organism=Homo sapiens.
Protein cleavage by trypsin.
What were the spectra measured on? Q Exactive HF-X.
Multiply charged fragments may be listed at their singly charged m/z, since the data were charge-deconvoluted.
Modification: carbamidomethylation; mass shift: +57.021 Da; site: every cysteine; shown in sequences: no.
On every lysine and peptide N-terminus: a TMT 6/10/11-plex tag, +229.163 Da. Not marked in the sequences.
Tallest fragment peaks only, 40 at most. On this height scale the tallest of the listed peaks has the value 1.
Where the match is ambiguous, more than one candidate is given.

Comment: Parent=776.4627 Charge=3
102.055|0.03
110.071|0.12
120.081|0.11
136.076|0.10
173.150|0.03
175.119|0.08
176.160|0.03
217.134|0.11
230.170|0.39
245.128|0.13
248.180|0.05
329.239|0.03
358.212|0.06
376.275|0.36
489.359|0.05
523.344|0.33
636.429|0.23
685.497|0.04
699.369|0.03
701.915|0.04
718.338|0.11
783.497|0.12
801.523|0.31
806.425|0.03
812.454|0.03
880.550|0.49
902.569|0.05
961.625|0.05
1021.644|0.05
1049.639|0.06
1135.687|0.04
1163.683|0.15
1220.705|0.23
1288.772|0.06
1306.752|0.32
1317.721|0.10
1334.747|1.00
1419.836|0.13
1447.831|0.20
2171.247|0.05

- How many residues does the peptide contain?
  It contains 14 residues.

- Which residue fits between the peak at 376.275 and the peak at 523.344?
  Observed 147.069, residue mass 147.068, matched to phenylalanine (F).

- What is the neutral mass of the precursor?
  2326.366 Da, calculated as (m/z − 1.00728) × 3.

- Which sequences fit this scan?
  VKDTFNGNLPFLFK
Est. probability: 99%

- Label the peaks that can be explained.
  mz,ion
120.081,F immonium
217.134,int. PF-CO
230.170,cleaved tag
245.128,int. PF
329.239,b1
358.212,int. LPF
376.275,y1
523.344,y2
636.429,y3
783.497,y4
801.523,b3
880.550,y5
902.569,b4
1021.644,a5
1049.639,b5
1135.687,a6
1163.683,b6
1220.705,b7
1306.752,a8
1317.721,b8-NH3
1334.747,b8
1419.836,a9
1447.831,b9

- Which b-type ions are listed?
  b1, b3, b4, b5, b6, b7, b8 and b9.